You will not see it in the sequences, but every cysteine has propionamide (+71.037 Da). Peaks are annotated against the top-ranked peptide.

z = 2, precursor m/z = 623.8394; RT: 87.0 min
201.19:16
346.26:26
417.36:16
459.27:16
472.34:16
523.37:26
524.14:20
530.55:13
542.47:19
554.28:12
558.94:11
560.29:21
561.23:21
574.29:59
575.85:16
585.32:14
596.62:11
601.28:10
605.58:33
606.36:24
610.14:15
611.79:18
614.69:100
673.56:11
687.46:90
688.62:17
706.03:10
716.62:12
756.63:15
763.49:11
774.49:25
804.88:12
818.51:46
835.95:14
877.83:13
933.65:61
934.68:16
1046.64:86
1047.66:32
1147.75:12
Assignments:
y4 346.26
y5 459.27
y6 574.29
y7 687.46
y8 818.51
y9 933.65
y10 1046.64
y11 1147.75
b2 201.19
b5 560.29
p-18^2+ 614.69
y7 isotope 688.62
y9 isotope 934.68
y10 isotope 1047.66
Possible sequences:
1. VTLDMLDLGAAK, 99%
Intensity explained: 59%
Backbone bonds with an ion: 8 of 11
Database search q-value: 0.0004
Taxon: Homo sapiens
Specificity: one end was not made by the enzyme
Residues the ladder does not order: G9-K12

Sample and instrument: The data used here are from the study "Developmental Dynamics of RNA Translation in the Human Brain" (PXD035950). The sample comes from Homo sapiens. Sample details: material: neurons. The protein sample was treated with trypsin for digestion. Fragment spectra were generated by CID and measured on LTQ Orbitrap Velos. Fragment m/z values are accurate only to about 0.5.